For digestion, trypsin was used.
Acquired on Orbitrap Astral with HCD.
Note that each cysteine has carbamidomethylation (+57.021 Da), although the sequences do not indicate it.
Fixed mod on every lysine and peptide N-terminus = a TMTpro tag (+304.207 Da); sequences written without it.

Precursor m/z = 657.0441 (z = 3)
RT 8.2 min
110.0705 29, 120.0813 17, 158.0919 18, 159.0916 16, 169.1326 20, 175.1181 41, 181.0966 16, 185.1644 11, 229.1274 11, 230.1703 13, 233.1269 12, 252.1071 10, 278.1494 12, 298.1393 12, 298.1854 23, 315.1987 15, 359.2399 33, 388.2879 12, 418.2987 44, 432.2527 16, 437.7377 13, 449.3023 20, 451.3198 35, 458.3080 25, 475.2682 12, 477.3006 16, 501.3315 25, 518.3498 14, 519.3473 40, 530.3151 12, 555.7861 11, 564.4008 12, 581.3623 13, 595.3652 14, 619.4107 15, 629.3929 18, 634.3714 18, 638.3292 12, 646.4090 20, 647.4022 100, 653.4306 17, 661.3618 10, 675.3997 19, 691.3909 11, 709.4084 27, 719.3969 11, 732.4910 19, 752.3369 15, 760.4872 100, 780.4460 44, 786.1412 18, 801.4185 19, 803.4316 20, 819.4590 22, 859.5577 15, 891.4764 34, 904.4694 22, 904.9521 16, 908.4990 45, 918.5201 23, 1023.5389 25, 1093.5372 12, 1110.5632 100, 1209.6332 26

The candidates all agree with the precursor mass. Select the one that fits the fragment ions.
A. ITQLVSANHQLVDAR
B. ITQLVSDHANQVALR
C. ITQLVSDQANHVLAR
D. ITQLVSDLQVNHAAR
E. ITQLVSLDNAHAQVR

C. Compare the matched b and y ions: 11 for A, 13 for B, 17 for C, 11 for D and 10 for E.

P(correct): 99%
Matched peaks:
b3+ 647.4022
b4+ 760.4872
y10+ 1110.5632
y8+ 908.4990
b1+ 418.2987
y7+ 780.4460
y1+ 175.1181
b2+ 519.3473
y8-NH3+ 891.4764
y3+ 359.2399
immonium H 110.0705
y6+ 709.4084
y11+ 1209.6332
b2-H2O+ 501.3315
y9+ 1023.5389
y4+ 458.3080
y5++ 298.1854
a4+ 732.4910
y1-NH3+ 158.0919
b3-H2O+ 629.3929
b5+ 859.5577
a3+ 619.4107
y5+ 595.3652
y10-NH3+ 1093.5372
y10++ 555.7861
y2-NH3+ 229.1274
NH internal 252.1071